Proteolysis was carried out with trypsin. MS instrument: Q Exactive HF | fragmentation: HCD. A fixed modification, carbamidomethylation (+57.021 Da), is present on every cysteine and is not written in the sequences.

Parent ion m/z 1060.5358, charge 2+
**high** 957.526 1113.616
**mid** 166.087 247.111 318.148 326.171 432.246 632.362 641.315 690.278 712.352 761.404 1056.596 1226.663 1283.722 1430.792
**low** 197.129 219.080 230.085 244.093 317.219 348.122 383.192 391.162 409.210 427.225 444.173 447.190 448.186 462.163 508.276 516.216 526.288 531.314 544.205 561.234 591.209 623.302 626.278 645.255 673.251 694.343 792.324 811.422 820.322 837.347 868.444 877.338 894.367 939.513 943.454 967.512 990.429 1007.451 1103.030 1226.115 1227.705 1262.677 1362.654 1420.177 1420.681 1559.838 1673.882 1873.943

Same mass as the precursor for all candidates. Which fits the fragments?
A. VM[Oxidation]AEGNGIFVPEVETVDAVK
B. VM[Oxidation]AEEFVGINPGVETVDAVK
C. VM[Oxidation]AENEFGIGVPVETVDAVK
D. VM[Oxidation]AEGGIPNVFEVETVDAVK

Candidate C: VM[Oxidation]AENEFGIGVPVETVDAVK. How many b and y ions does each candidate match? 10 for A, 10 for B, 21 for C and 12 for D.

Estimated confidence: 0.99
Ions assigned:
957.526,y9
1113.616,y11
1283.722,y13
247.111,b2
1430.792,y14
641.315,PVETVD internal
318.148,b3
632.362,y6
432.246,y4
326.171,PVE internal
690.278,b6
1056.596,y10
761.404,y7
447.190,b4
673.251,b6-NH3
1673.882,y16
544.205,b5-NH3
626.278,b6-CH4SO
348.122,M[Oxidation]AE internal
531.314,y5
317.219,y3
219.080,M[Oxidation]A internal
244.093,EN internal
939.513,y9-H2O
526.288,PVETV internal
1559.838,y15
561.234,b5
444.173,AENE internal
391.162,NEF internal
197.129,VP internal
448.186,NEFG internal
837.347,b7
990.429,b9-NH3
1007.451,b9
894.367,b8
462.163,M[Oxidation]AEN internal
877.338,b8-NH3
1873.943,y18
383.192,b4-CH4SO
943.454,b9-CH4SO
820.322,b7-NH3